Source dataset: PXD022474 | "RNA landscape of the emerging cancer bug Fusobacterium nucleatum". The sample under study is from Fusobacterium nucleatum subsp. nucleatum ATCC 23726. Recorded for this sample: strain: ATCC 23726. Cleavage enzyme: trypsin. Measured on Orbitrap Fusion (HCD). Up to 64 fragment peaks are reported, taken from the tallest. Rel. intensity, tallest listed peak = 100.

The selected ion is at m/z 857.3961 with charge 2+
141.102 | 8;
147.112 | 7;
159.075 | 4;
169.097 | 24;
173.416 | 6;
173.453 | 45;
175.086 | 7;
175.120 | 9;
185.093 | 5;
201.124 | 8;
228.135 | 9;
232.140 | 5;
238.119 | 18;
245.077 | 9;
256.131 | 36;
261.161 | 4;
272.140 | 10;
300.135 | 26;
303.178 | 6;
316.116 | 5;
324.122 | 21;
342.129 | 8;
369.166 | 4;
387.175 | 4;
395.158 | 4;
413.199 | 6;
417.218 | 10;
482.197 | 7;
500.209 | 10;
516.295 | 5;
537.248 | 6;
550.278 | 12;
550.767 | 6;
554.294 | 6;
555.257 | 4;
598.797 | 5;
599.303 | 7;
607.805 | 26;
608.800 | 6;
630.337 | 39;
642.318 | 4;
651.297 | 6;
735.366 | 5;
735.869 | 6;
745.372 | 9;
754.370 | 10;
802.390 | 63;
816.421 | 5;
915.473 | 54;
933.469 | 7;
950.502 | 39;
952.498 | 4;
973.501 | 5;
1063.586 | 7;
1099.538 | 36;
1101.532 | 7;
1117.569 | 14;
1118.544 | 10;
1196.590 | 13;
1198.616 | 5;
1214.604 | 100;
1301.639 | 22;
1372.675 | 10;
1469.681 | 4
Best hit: EDPASPW(+15.99)LGDNVNAGR
Assignment confidence: leaning
Other possibilities: EDPASP(+15.99)WLGDNVNAGR [doubtful]
Protein match: Major outer membrane protein (HMPREF0397_1003, D5RCR8)
Protein positions: 78-93
Neutral mass: 1712.778 Da
Identified fragments for the first candidate:
int PA-CO: 141.102
int PA: 169.097
y1+: 175.120
int SP: 185.093
y2+: 232.140
int PAS-H2O: 238.119
b2+: 245.077
int PAS: 256.131
int PW(+15.99)-CO: 272.140
int PW(+15.99): 300.135
y3+: 303.178
b3-H2O+: 324.122
b3+: 342.129
b4-H2O+: 395.158
y4+: 417.218
b5-H2O+: 482.197
b5+: 500.209
y5+: 516.295
y10-H2O++: 550.278
y10-NH3++: 550.767
int PASPW(+15.99): 555.257
y11-H2O++: 598.797
y11-NH3++: 599.303
y11++: 607.805
y6+: 630.337
y12-H2O++: 642.318
y14++: 735.366
y14++ iso1: 735.869
y7+: 745.372
y8+: 802.390
y9+: 915.473
y10-H2O+: 1099.538
y10+: 1117.569
y11-H2O+: 1196.590
y11+: 1214.604
y12+: 1301.639
y13+: 1372.675